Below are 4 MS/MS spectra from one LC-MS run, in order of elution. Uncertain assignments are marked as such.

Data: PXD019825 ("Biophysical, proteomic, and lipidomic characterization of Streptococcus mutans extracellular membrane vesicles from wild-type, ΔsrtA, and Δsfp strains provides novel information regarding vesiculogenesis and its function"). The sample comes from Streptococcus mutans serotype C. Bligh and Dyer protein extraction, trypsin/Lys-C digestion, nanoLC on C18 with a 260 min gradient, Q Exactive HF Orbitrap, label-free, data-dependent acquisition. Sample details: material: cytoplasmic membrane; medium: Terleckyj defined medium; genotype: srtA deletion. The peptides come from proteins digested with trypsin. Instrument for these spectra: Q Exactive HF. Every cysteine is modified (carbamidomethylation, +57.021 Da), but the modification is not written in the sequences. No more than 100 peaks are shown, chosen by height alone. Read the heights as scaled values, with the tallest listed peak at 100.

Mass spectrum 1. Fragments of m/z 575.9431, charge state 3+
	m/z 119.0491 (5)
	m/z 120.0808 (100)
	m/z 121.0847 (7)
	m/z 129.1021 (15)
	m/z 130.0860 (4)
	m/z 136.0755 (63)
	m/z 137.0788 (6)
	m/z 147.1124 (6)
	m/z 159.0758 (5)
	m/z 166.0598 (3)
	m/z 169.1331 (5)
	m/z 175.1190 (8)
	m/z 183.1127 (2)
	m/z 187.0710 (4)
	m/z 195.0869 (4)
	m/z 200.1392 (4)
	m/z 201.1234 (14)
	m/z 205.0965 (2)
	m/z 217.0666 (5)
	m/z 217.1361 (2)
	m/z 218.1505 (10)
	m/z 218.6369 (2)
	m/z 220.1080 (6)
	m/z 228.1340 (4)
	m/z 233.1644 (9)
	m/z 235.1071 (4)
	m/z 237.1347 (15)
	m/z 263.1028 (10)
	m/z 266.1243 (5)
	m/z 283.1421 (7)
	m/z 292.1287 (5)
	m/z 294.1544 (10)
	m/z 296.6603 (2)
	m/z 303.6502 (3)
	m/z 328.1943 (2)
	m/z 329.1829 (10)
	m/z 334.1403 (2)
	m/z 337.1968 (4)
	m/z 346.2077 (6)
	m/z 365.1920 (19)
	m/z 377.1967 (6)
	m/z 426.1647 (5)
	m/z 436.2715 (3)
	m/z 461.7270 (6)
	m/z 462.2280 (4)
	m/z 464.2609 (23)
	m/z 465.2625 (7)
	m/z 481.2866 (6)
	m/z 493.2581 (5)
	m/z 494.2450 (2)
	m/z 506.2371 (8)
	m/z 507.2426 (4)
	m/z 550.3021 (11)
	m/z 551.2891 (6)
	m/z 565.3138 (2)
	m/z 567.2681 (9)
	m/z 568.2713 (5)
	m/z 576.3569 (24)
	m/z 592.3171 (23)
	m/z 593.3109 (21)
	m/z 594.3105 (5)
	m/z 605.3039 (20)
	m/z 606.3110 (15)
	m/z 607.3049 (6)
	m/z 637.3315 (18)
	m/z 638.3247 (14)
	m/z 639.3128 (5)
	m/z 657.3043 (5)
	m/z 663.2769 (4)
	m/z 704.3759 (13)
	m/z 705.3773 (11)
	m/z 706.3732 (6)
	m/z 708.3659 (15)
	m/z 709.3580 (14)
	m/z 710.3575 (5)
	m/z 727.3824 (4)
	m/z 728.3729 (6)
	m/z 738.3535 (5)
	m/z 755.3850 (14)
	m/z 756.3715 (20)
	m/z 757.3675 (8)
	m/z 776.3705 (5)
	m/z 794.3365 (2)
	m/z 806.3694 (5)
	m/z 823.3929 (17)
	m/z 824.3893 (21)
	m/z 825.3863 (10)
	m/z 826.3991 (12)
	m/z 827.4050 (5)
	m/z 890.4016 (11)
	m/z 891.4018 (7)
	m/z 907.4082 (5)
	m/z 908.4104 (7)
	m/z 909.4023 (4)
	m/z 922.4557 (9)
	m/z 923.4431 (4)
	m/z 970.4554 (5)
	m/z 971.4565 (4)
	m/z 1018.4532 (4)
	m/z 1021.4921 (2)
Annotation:
120.0808  F immonium
121.0847  F immonium 13C
129.1021  y1-H2O
130.0860  y1-NH3
136.0755  Y immonium
137.0788  Y immonium 13C
147.1124  y1
159.0758  int(AS)
187.0710  int(DA)
195.0869  int(HG)
200.1392  y2-H2O
201.1234  y2-NH3
205.0965  int(GF)
218.1505  y2
228.1340  int(GAV)
235.1071  int(FD-CO)
237.1347  b2
263.1028  int(FD)
266.1243  int(HGA)
292.1287  int(SGF)
294.1544  b3
329.1829  y3-NH3
334.1403  int(FDA)
337.1968  a4
346.2077  y3
365.1920  b4
426.1647  int(YFD)
464.2609  b5
465.2625  b5 13C
550.3021  y5
567.2681  y10²⁺
593.3109  b6
594.3105  b6 13C
637.3315  y6
708.3659  y7
728.3729  a7
738.3535  b7-H2O
756.3715  b7
806.3694  y8-NH3
823.3929  y8
970.4554  y9
971.4565  y9 13C
1018.4532  b9
Proposed peptide: VHGAVQ(deam)YFDASGFQAK, favoured, 70% or VHGAVQYFDASGFQAK picked at isotope +1, outside chance, 25%

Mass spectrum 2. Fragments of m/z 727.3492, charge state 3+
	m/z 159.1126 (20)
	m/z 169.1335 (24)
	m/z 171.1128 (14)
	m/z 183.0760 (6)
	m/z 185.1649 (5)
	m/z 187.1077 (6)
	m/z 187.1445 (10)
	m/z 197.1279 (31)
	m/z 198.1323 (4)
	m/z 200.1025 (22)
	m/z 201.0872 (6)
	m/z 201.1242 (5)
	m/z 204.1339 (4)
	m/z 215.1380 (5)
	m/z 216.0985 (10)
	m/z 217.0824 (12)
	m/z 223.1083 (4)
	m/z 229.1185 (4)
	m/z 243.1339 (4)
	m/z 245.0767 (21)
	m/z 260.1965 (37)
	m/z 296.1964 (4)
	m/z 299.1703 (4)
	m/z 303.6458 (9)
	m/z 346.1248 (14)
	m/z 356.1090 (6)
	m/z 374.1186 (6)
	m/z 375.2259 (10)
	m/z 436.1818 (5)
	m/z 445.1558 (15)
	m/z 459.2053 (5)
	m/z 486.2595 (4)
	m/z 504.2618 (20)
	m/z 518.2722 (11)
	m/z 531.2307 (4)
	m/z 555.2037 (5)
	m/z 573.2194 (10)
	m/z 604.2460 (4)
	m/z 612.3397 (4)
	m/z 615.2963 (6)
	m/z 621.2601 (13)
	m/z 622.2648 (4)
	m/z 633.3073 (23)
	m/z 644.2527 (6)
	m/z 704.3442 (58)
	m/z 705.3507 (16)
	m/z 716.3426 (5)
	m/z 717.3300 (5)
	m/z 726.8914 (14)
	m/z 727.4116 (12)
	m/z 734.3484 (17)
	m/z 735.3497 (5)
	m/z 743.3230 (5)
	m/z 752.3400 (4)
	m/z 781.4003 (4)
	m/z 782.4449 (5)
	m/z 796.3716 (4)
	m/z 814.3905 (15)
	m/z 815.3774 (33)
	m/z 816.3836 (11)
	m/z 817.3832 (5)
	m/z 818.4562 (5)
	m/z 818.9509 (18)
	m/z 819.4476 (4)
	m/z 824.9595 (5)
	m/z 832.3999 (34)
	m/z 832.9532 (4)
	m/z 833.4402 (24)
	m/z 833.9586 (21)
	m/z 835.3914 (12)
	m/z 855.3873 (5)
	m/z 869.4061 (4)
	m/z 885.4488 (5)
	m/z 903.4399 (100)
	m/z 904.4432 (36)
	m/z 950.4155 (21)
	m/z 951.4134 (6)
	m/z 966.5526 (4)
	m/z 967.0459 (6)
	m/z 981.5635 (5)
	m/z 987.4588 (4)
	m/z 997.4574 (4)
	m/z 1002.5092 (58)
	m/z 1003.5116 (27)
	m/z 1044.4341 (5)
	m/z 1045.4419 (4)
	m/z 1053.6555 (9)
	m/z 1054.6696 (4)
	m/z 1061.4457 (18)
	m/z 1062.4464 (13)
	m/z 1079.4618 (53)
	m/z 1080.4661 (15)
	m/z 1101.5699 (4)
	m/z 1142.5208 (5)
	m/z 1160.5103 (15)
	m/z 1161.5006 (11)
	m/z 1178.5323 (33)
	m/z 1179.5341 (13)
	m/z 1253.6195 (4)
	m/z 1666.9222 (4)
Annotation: none made
Proposed peptide: not identified

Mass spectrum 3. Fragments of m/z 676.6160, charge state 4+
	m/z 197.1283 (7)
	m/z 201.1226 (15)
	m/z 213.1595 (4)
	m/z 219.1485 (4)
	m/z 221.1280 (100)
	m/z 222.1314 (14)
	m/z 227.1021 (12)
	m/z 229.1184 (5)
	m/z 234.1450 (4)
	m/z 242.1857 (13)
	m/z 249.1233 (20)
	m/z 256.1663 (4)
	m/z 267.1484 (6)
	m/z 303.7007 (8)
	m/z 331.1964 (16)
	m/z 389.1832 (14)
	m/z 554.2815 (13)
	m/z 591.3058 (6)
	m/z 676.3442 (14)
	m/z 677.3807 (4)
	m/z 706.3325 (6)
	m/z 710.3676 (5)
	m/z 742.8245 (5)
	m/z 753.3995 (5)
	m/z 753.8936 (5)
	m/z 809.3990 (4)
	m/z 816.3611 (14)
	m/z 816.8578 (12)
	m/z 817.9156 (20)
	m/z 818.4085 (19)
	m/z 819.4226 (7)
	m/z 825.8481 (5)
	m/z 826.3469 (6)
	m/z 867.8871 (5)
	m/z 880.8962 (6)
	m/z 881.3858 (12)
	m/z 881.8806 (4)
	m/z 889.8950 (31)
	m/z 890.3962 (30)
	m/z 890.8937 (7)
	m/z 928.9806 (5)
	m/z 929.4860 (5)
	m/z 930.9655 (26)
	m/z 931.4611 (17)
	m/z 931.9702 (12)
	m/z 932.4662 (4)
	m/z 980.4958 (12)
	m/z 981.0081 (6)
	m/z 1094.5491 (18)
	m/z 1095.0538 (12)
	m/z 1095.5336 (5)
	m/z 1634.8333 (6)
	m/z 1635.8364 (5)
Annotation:
242.1857  b2
554.2815  int(PEVLD)
753.3995  b14²⁺
809.3990  b15-NH3²⁺
817.9156  b15²⁺
930.9655  b17²⁺
931.4611  b17²⁺ 13C
931.9702  b17²⁺ 13C2
932.4662  b17²⁺ 13C3
980.4958  b18²⁺
1094.5491  b20²⁺
1095.0538  b20²⁺ 13C
1634.8333  b15
1635.8364  b15 13C
Proposed peptide: LKVFVGSEHTHAAQQ(deam)PEVLDITGLI, uncertain, 45% or LKVFVGSEHTHAAQ(deam)QPEVLDITGLI, outside chance, 35%

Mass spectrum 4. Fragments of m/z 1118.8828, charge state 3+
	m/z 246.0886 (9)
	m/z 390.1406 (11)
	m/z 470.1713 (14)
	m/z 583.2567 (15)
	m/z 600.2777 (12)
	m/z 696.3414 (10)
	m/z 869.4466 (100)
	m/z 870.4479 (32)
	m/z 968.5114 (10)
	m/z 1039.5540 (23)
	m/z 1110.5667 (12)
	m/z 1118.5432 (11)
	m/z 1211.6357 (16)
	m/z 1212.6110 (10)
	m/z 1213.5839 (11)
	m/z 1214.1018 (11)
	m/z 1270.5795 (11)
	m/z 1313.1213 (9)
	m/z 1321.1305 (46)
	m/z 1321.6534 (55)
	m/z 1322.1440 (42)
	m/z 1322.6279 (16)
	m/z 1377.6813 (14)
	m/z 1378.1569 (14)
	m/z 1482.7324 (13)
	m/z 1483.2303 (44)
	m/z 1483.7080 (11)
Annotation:
246.0886  int(MN)
390.1406  b4
470.1713  b5-NH3
583.2567  b6-NH3
600.2777  b6
696.3414  b7-NH3
869.4466  y7
870.4479  y7 13C
968.5114  y8
1039.5540  y9
1110.5667  b11-H2O
1118.5432  parent³⁺
1211.6357  y11
1213.5839  y22²⁺
1321.1305  y24²⁺
1377.6813  y25²⁺
1482.7324  y27²⁺
1483.2303  y27²⁺ 13C
Proposed peptide: SGMNPLITNSLVNRTDDNAETAAVPSYSFIR picked at isotope +1, favoured, 80%